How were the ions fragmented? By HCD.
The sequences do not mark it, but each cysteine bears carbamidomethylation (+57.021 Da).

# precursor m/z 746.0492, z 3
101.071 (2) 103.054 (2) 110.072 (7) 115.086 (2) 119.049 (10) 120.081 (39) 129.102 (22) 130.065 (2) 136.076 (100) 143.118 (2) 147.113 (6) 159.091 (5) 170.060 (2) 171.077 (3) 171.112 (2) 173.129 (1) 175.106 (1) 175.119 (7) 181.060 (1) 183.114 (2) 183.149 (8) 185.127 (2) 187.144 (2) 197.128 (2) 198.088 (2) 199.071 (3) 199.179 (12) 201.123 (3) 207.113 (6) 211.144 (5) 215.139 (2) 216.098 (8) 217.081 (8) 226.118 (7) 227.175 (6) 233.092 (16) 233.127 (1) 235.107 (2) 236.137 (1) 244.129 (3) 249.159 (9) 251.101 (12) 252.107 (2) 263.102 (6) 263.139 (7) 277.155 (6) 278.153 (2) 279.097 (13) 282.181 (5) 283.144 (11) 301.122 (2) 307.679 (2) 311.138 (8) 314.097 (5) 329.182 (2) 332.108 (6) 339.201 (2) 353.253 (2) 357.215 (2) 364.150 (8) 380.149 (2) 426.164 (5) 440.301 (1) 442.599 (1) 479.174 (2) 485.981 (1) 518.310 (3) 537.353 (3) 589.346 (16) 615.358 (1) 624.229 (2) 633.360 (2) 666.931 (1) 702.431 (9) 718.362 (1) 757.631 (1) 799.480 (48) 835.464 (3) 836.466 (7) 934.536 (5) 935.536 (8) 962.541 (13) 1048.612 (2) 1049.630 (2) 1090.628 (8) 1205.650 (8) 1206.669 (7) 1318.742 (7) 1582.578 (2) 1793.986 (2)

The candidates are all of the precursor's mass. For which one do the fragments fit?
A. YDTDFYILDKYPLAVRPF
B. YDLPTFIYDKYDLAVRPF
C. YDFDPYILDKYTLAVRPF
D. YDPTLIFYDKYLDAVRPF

The answer is A. Matched b and y ions stand at 11 for A, 5 for B, 6 for C and 4 for D.

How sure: 0.99
Ion assignments: 120.081 immonium F, 136.076 immonium Y, 143.118 internal-AV-28, 171.112 internal-AV, 183.149 internal-PL-28, 185.127 internal-LA, 199.071 internal-DT-18, 199.179 internal-IL-28, 211.144 internal-PL, 217.081 internal-DT, 227.175 internal-IL, 235.107 internal-DF-28, 244.129 internal-DK, 249.159 internal-YI-28, 251.101 a2, 263.102 internal-DF, 263.139 y2, 277.155 internal-YI, 279.097 b2, 282.181 internal-PLA, 283.144 internal-FY-28, 311.138 internal-FY, 314.097 internal-DTD-18, 332.108 internal-DTD, 357.215 internal-LDK, 364.150 internal-TDF, 380.149 b3, 426.164 internal-DFY, 440.301 internal-LAVR, 479.174 internal-DTDF, 518.310 y4, 537.353 internal-PLAVR, 589.346 y5, 624.229 b5-18, 702.431 y6, 799.480 y7, 962.541 y8, 1090.628 y9, 1205.650 y10, 1318.742 y11